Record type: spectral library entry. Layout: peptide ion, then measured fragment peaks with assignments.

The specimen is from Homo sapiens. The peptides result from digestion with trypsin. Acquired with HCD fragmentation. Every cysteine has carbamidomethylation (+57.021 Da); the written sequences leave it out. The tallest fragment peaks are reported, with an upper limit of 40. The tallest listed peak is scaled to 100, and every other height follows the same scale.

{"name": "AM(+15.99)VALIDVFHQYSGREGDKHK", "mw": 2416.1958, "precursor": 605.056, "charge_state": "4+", "Mz": [110.07, 120.08, 129.10, 130.09, 138.05, 143.12, 147.11, 155.08, 156.08, 157.13, 171.11, 185.13, 199.18, 202.05, 219.08, 219.11, 266.16, 284.17, 284.20, 318.15, 342.20, 412.27, 584.80, 589.06, 589.31, 601.62, 639.32, 652.82, 677.01, 700.69, 721.35, 733.71, 794.88, 819.87, 844.42, 892.93, 893.42, 901.93, 958.47, 1015.02], "int": [14, 8, 11, 6, 100, 8, 10, 14, 5, 13, 15, 9, 8, 36, 48, 7, 10, 12, 11, 16, 5, 10, 6, 10, 12, 6, 13, 7, 11, 14, 15, 6, 16, 6, 11, 6, 9, 29, 21, 7], "ion": ["imm. H", "imm. F", "y1-18", "y1-17", "", "internal-VA-28", "y1", "b2-64", "", "internal-AL-28", "internal-VA", "internal-AL", "", "", "b2", "", "y2-18", "y2", "internal-VAL", "b3", "internal-LID", "y3", "", "parent-64(4+)", "parent-64(4+) M+1", "y15(3+)", "y16(3+)", "y11(2+)", "y17(3+)", "y18(3+)", "y12(2+)", "y19(3+)", "y13(2+)", "", "y14(2+)", "y15-18(2+)", "y15-17(2+)", "y15(2+)", "y16(2+)", "y17(2+)"]}
Confidence: high, 99%